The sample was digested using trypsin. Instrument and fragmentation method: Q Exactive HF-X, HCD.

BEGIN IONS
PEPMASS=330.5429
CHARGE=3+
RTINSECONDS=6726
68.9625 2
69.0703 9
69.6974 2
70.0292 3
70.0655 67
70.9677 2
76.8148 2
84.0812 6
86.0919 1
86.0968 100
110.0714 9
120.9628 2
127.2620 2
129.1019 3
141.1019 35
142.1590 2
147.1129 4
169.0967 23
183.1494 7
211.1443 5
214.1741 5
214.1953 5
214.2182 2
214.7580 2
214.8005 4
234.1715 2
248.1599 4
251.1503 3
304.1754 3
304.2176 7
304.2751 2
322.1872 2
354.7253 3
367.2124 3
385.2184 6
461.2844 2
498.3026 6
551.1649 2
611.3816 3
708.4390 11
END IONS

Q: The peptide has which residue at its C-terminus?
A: Lysine, i.e. K.

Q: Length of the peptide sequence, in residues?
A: Residue count: 9.

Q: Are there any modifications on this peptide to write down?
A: None to report.

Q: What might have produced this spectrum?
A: IPAPLIHTK - 0.99

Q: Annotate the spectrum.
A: immonium L/I = 86.0968, immonium P = 70.0655, PA-CO internal = 141.1019, PA internal = 169.0967, y6 = 708.4390, immonium H = 110.0714, a2 = 183.1494, immonium K-NH3 = 84.0812, y3 = 385.2184, y4 = 498.3026, b2 = 211.1443, y1 = 147.1129, y2 = 248.1599, y1-H2O = 129.1019, y6^2 = 354.7253, y5 = 611.3816, IH internal = 251.1503, y3-H2O = 367.2124, PLIH internal = 461.2844

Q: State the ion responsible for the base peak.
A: The ion at m/z 86.0968 is immonium L/I, corresponding to the immonium ion of leucine or isoleucine.

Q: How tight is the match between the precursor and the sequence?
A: The calculated value is m/z 330.5429, and the resulting error is -0.1 ppm.

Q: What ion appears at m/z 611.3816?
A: At m/z 611.3816: y5, corresponding to the last 5 residues (LIHTK), charge 1+.